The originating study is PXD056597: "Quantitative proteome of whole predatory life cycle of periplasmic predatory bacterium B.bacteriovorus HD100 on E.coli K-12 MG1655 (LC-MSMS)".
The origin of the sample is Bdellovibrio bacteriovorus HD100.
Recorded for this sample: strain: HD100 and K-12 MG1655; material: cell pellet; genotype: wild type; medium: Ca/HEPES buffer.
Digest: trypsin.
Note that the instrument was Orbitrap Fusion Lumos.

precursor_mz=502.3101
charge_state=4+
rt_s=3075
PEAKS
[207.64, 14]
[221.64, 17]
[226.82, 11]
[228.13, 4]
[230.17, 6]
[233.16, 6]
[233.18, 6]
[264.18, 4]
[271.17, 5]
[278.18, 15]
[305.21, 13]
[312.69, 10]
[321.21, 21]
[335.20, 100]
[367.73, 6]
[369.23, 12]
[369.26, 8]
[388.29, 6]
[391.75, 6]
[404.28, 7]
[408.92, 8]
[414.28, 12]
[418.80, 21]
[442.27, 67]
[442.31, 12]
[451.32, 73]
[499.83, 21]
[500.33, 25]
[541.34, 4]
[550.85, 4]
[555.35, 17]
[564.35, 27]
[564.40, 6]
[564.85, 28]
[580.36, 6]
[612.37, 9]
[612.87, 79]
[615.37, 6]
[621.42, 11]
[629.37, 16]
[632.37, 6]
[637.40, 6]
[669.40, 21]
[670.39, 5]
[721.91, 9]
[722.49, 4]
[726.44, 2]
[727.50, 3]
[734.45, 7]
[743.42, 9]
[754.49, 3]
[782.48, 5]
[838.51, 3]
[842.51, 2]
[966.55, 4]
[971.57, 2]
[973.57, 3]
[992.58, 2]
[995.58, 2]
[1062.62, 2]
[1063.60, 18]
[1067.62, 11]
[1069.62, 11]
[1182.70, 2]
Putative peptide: (tmtpro)-HLNLPEDK(tmtpro)K(tmtpro)
Probability correct: 0.99
Modified residues: a TMTpro tag on the N-terminus, a TMTpro tag on K8 and a TMTpro tag on K9
Chemical formula: C72[13C]21H155N17[15N]6O24
Calculated monoisotopic mass: 2005.2142 Da
Error: -1.4 ppm
Bond coverage: 8 of 8
Protein match: Calcineurin-like phosphoesterase domain-containing protein (Bd0054, Q6MRM2)
Taxon: Bdellovibrio bacteriovorus
Observed mass: 2005.211 Da
Identified fragments: 221.64: b1(2+), 228.13: int. LN, 278.18: b2(2+), 305.21: whole tag, 335.20: b3(2+), 391.75: b4(2+), 408.92: y5(3+), 414.28: a1, 442.27: b1, 442.31: y2(2+), 451.32: y1, 499.83: y3(2+), 500.33: y3(2+)+i, 555.35: b2, 564.35: y4(2+), 564.85: y4(2+)+i, 612.87: y5(2+), 669.40: b3, 726.44: y7(2+), 754.49: a4, 782.48: b4